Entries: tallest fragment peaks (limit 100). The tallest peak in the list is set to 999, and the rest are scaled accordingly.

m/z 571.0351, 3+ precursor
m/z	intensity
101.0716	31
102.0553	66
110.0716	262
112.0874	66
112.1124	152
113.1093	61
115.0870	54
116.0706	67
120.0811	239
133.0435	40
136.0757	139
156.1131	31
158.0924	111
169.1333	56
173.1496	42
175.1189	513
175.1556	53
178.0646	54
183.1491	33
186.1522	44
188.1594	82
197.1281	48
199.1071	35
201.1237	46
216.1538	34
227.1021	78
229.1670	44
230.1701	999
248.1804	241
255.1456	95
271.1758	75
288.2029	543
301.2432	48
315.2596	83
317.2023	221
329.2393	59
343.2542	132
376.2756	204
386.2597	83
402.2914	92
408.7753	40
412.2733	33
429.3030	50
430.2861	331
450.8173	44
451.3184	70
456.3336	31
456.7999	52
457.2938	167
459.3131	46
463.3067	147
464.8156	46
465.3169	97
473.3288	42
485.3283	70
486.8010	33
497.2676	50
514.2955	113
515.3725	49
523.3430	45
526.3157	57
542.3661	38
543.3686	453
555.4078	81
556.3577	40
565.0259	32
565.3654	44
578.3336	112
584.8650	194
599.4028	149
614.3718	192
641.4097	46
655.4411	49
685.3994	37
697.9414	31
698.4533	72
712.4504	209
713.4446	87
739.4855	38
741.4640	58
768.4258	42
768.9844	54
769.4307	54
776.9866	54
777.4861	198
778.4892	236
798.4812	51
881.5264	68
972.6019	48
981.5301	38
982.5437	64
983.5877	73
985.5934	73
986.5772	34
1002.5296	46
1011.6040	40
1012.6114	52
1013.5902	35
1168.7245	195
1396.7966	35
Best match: (tmt)-SLLPVTK(tmt)PEIR (prob. 0.99)
Formula: C73[13C]8H141N17[15N]2O20
Monoisotopic mass: 1710.0809 Da
Intensity explained: 47%
Bonds covered: 7 of 10
From protein: Complement component 5 (C5, A0A0F6QMJ3)
Position in protein: 756-766
Taxon: Bos taurus
Peaks accounted for: [(102.0553, "immonium E"), (112.0874, "immonium R-NH3"), (158.0924, "y1-NH3"), (175.1189, "y1"), (230.1701, "cleaved tag"), (271.1758, "y2-NH3"), (288.2029, "y2"), (317.2023, "b1"), (402.2914, "a2"), (412.2733, "b2-H2O"), (430.2861, "b2"), (486.8010, "y6(2+)"), (497.2676, "y4-NH3"), (514.2955, "y4"), (515.3725, "a3"), (543.3686, "b3"), (565.0259, "p-H2O(3+)"), (565.3654, "p-NH3(3+)"), (584.8650, "y8(2+)"), (599.4028, "b7(2+)"), (641.4097, "y9(2+)"), (697.9414, "y10(2+)"), (712.4504, "b9(2+)"), (739.4855, "b5"), (768.9844, "b10(2+)"), (881.5264, "internal PVTK(tmt)PE"), (972.6019, "y6"), (1168.7245, "y8")]

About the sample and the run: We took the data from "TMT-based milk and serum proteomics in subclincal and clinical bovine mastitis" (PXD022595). The sample is from Bos taurus. Naturally occurring bovine mastitis was studied by quantifying milk and serum proteome changes in healthy cows, cows with subclinical mastitis and cows with clinical mastitis. Samples from individual cows were TMT sixplex labelled together with a pooled internal standard and analysed by shotgun LC-MS/MS; these runs are the serum sets. The sample: material: serum. Cleavage enzyme: trypsin. Instrument: Q Exactive.